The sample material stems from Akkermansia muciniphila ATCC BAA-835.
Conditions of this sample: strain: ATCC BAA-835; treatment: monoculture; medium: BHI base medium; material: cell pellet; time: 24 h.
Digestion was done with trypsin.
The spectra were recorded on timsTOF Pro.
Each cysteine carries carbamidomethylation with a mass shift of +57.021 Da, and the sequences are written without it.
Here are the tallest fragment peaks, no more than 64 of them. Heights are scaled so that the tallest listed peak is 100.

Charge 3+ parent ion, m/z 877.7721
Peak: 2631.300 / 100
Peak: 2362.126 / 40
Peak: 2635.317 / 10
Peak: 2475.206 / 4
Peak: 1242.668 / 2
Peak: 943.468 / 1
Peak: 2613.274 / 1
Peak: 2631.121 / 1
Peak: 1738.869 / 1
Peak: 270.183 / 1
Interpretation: VGIPSEYFTSGNHPGISEAVQNTVK [0.60]
Observed mass: 2630.294 Da
Peak annotations:
  2631.300 precursor
  2362.126 y22
  2475.206 y23
  1242.668 y12
  943.468 y18²⁺
  1738.869 y17
  270.183 b3